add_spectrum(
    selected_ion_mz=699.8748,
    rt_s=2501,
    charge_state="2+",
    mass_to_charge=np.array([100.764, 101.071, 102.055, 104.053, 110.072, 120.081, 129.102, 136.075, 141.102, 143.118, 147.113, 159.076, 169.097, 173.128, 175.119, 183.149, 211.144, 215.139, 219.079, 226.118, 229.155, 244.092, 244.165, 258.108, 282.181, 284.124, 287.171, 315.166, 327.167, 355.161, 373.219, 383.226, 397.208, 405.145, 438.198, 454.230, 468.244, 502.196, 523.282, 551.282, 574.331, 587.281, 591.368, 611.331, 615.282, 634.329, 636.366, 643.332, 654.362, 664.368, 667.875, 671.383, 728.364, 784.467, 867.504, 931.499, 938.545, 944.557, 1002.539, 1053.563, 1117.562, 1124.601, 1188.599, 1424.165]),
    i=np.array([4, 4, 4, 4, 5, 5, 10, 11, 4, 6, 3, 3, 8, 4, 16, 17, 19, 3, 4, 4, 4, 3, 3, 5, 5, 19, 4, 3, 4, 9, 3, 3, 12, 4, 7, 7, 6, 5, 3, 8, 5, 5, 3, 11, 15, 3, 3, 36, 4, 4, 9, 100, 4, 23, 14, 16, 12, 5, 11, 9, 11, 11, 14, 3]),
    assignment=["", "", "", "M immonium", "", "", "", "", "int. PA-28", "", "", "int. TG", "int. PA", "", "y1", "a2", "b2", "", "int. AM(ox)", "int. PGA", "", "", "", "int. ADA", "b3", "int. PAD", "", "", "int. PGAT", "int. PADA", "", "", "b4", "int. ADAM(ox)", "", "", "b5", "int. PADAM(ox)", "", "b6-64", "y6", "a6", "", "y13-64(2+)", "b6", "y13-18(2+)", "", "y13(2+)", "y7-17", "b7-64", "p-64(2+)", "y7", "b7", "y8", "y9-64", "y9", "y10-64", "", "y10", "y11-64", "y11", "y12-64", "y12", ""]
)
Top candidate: LPADAM(ox)LPGATGLR
ID confidence: 99%
Calculated monoisotopic mass: 1397.7337 Da
Precursor mass error: +1.0 ppm
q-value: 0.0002
Species: Mycobacterium tuberculosis
Neutral mass: 1397.735 Da

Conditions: Species in the dataset: Homo sapiens and Mycobacterium tuberculosis H37Rv. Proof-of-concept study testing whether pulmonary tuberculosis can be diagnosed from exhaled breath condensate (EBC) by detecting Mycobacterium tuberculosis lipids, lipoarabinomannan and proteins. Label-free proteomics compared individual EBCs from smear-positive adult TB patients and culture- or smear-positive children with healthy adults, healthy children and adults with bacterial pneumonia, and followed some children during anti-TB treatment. Conditions of this sample: material: exhaled breath condensate; extract: total protein, trypsin digest. The digestion used trypsin. Instrument: Q Exactive HF-X.